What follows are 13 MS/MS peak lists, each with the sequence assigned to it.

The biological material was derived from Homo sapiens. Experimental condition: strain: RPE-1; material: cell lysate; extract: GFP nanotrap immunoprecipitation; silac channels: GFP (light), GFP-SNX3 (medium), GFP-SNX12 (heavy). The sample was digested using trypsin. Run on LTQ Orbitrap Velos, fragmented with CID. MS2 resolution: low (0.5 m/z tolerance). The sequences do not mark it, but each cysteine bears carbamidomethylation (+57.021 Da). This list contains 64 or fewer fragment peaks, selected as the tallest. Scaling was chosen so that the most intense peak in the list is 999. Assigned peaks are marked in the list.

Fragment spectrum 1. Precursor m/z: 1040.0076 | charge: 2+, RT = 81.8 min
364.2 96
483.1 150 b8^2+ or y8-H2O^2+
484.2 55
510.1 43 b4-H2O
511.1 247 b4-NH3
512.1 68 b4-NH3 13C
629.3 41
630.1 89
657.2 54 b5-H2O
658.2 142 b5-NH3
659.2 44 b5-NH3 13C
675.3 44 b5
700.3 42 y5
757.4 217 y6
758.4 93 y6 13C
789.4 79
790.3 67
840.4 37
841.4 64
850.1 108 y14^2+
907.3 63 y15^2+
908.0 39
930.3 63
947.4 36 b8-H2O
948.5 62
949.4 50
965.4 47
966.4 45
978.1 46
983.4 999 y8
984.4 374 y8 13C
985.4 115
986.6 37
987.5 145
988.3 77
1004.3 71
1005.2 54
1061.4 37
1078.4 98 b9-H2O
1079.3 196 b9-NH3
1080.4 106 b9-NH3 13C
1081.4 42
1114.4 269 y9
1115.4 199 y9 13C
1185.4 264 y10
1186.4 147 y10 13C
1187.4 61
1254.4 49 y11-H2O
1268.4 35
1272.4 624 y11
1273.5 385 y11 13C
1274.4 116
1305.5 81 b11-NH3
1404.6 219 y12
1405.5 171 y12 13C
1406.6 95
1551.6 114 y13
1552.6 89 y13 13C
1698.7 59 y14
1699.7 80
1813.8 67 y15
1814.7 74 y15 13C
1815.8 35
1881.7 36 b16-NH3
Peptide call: QHDFFK[Label:2H(4)]SAMPEGYVQER[Label:13C(6)] (near certain, 99%)
Chemical formula: C86[13C]6H129[2H]4N25O28S; Calculated mass: 2077.9925 Da; Taxon: Aequorea victoria

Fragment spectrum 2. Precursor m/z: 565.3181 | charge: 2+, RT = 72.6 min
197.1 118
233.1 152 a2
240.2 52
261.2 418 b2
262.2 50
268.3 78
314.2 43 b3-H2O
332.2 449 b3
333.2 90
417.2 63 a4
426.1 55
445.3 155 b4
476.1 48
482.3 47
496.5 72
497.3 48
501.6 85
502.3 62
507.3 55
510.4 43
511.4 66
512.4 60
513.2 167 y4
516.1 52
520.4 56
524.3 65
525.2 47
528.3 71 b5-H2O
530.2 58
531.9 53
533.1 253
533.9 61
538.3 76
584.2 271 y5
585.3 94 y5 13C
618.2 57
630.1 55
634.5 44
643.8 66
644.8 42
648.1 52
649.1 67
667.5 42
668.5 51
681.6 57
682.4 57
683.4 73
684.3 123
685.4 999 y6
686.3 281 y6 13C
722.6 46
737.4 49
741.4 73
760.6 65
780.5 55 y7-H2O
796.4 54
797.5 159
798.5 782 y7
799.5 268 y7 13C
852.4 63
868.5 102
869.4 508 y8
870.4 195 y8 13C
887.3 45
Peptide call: M[Oxidation]LAITANTLR[Label:13C(6)15N(4)] (near certain, 99%)
Chemical formula: C41[13C]6H86N10[15N]4O15S; Calculated mass: 1128.6200 Da; Taxon: Homo sapiens

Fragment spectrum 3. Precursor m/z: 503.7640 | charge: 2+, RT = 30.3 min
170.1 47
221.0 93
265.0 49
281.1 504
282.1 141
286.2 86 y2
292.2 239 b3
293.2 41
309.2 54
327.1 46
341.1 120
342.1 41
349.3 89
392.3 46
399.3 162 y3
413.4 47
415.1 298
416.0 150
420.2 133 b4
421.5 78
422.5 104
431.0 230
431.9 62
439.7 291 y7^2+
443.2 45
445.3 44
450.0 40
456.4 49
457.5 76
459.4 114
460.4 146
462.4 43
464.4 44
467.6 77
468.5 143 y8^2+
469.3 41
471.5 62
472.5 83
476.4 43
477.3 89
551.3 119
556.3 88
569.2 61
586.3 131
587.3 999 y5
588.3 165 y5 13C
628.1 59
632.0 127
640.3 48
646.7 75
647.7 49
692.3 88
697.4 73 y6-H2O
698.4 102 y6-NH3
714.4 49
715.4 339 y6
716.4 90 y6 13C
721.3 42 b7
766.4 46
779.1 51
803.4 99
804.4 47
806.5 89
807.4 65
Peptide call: AGYQSTLTR[Label:13C(6)15N(4)] (near certain, 99%)
Chemical formula: C36[13C]6H69N9[15N]4O15; Calculated mass: 1005.5119 Da; Taxon: Homo sapiens

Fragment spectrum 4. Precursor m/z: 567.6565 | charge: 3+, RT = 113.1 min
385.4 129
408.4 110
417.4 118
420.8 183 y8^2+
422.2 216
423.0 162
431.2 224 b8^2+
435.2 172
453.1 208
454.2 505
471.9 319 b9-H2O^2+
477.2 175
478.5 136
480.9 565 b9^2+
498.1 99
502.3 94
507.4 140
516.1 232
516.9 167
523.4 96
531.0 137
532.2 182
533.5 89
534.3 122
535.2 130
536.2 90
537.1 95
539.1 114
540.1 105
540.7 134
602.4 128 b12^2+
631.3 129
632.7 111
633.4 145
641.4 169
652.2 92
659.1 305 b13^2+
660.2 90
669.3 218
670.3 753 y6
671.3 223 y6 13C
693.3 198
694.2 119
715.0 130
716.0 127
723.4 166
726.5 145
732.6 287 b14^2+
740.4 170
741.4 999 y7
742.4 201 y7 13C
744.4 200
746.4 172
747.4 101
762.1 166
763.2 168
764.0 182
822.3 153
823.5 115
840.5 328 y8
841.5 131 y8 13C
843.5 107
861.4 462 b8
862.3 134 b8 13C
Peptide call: ELHAPLTVVADGLFSK[Label:2H(4)] (very likely, 90%)
Chemical formula: C78H121[2H]4N19O23; Calculated mass: 1699.9447 Da; Taxon: Homo sapiens

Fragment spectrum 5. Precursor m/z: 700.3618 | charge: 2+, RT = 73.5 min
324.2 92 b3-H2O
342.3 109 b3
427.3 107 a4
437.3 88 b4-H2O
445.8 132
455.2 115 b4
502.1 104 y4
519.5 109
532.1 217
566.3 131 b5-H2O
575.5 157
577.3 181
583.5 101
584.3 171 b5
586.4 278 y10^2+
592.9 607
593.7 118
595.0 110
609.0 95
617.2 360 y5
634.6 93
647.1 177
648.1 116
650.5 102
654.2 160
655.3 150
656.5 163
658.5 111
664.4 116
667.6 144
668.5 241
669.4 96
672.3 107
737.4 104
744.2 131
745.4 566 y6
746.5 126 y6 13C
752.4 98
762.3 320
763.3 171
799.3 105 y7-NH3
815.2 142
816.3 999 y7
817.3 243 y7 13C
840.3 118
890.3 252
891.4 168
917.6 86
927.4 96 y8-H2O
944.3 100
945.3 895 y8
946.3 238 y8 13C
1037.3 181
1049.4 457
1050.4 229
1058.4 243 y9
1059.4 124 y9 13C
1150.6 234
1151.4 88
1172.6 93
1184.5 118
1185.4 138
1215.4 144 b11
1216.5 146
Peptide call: EVLLEAQDM[Oxidation]AVR[Label:13C(6)15N(4)] (near certain, 99%)
Chemical formula: C52[13C]6H100N12[15N]4O21S; Calculated mass: 1398.7052 Da; Taxon: Homo sapiens

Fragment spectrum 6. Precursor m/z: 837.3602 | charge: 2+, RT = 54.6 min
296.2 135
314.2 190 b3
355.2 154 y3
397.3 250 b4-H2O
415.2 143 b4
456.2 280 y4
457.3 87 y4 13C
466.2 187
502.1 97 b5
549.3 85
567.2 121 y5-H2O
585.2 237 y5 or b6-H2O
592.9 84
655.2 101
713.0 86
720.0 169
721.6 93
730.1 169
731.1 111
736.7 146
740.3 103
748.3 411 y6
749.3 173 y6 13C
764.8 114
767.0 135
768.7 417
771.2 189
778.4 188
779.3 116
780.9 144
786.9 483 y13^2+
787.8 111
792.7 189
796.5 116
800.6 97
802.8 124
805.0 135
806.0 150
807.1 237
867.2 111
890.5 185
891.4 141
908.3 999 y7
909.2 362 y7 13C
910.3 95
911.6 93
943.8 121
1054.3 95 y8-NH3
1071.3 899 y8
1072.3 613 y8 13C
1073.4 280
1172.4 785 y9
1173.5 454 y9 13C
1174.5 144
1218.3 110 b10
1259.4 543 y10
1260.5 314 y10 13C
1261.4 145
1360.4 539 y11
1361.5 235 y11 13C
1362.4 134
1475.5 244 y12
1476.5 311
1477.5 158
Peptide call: TPDTSTYCYETAEK[Label:13C(6)15N(2)] (near certain, 99%)
Chemical formula: C64[13C]6H104N14[15N]2O29S; Calculated mass: 1672.7018 Da; Taxon: Homo sapiens

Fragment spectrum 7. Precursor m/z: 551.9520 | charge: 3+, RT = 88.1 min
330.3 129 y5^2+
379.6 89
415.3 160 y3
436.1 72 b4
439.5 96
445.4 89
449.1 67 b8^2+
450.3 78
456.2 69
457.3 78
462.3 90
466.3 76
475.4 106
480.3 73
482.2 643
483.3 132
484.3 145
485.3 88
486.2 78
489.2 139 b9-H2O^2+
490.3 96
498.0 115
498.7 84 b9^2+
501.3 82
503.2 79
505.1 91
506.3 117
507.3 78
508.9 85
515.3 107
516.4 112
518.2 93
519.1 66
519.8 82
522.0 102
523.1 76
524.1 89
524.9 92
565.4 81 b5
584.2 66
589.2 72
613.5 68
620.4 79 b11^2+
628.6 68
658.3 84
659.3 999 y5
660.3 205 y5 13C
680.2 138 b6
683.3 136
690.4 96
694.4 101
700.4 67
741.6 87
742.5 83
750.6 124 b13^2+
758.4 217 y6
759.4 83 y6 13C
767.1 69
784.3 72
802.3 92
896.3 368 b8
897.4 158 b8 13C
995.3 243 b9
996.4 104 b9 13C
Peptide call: GK[Label:13C(6)15N(2)]IEEDSEVLMM[Oxidation]IK[Label:13C(6)15N(2)] (very likely, 90%); GK[Label:13C(6)15N(2)]IEEDSEVLM[Oxidation]MIK[Label:13C(6)15N(2)] (long shot, 5%)
Chemical formula: C57[13C]12H120N12[15N]4O25S2; Calculated mass: 1652.8336 Da; Taxon: Homo sapiens

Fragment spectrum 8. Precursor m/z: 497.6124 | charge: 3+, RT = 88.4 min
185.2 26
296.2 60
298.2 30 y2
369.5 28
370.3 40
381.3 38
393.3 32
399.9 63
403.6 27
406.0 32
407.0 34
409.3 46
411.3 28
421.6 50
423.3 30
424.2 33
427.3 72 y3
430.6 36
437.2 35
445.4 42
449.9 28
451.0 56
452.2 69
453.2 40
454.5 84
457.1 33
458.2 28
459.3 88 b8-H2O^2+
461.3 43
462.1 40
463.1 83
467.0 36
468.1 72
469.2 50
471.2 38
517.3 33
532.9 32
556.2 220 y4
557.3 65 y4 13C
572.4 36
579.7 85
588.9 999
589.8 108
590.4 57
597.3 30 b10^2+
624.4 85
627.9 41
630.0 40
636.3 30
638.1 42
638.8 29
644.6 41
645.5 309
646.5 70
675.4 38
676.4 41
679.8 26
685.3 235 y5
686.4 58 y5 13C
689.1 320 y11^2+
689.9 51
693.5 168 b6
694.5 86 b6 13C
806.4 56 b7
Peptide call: NTK[Label:13C(6)15N(2)]IEVLEEELR[Label:13C(6)15N(4)] (near certain, 99%)
Chemical formula: C51[13C]12H109N11[15N]6O23; Calculated mass: 1489.8107 Da; Taxon: Homo sapiens

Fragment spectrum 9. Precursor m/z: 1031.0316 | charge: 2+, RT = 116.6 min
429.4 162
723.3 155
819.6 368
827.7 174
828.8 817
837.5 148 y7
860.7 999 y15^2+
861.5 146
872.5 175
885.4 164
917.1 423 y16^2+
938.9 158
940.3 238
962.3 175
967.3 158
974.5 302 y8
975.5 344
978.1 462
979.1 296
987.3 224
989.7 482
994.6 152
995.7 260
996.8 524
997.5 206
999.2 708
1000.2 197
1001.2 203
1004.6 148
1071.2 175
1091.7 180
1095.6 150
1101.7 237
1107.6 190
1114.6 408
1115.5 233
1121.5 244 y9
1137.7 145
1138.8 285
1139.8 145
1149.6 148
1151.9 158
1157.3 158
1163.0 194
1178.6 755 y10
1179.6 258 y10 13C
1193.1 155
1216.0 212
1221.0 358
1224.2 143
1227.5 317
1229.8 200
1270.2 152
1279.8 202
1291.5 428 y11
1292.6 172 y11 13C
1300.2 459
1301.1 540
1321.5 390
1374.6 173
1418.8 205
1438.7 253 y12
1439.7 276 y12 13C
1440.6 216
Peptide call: EVLPLAFLGM[Oxidation]HEIADEEK[Label:2H(4)] (very likely, 90%)
Chemical formula: C92H141[2H]4N21O30S; Calculated mass: 2060.0438 Da; Taxon: Homo sapiens

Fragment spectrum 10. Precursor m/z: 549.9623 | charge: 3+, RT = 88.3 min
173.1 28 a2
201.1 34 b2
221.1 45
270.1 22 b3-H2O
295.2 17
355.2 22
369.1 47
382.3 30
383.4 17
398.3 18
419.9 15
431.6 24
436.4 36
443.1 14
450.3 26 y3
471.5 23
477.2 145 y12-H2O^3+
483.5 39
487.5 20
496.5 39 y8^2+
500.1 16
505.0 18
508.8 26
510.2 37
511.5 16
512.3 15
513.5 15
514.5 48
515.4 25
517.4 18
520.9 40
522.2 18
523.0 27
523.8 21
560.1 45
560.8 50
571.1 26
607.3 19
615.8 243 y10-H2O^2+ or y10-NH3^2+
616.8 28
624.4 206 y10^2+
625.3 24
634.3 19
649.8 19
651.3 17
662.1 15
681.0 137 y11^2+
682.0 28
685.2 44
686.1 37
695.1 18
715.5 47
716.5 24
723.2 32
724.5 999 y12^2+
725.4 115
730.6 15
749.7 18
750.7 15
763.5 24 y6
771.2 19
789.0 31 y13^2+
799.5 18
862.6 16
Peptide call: AESLQQEVEALK[Label:13C(6)15N(2)]ER[Label:13C(6)15N(4)] (near certain, 99%)
Chemical formula: C56[13C]12H116N14[15N]6O26; Calculated mass: 1646.8594 Da; Taxon: Homo sapiens

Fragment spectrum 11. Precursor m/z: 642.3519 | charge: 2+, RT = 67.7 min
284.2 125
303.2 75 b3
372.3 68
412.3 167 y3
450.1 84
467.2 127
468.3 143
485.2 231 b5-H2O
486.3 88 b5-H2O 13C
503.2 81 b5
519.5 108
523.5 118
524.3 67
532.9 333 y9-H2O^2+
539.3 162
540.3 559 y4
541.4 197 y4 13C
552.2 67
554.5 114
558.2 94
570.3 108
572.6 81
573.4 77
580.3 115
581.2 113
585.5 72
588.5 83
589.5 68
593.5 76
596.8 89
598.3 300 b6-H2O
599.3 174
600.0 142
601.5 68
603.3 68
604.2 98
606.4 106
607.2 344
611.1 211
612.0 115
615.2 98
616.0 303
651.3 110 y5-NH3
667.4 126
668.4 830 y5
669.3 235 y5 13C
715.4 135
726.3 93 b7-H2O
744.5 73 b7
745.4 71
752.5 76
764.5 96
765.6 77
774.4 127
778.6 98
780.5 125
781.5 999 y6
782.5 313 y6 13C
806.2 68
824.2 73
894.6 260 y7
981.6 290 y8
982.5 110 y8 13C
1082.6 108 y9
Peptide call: SNTSLLQQNLR[Label:13C(6)15N(4)] (near certain, 99%)
Chemical formula: C46[13C]6H92N14[15N]4O19; Calculated mass: 1282.6869 Da; Taxon: Homo sapiens

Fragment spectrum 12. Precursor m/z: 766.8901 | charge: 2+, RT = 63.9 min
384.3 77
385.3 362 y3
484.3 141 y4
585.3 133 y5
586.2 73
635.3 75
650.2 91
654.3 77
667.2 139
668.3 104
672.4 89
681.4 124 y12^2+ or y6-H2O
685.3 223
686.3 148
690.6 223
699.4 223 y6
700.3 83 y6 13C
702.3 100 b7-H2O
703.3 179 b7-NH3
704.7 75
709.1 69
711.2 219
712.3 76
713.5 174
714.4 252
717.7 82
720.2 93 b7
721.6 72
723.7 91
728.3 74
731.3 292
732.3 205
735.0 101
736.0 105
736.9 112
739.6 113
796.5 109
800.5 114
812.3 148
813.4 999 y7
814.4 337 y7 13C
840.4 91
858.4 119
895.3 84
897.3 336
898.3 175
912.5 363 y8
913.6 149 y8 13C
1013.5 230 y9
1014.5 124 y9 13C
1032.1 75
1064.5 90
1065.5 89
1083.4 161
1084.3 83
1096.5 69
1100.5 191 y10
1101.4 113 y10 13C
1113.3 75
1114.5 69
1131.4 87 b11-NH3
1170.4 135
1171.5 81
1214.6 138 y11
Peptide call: GNFNSTVNNTVTVR[Label:13C(6)15N(4)] (near certain, 99%)
Chemical formula: C57[13C]6H103N17[15N]4O23; Calculated mass: 1531.7618 Da; Taxon: Homo sapiens

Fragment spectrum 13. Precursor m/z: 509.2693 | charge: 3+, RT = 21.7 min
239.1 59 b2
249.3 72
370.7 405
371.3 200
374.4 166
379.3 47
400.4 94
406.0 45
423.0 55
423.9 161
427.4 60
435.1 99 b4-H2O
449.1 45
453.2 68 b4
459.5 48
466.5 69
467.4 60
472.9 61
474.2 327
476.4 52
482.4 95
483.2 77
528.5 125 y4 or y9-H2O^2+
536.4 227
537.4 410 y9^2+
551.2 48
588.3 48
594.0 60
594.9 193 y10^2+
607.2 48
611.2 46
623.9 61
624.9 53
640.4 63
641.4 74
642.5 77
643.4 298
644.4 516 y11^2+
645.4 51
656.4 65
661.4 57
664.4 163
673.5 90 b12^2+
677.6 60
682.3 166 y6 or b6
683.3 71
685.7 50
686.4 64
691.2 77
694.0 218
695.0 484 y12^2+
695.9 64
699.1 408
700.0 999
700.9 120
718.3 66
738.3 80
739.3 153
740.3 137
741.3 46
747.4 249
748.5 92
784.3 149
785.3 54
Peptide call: HTVDQTR[Label:13C(6)]PGAFER[Label:13C(6)] (near certain, 99%)
Chemical formula: C52[13C]12H100N22O21; Calculated mass: 1524.7836 Da; Taxon: Homo sapiens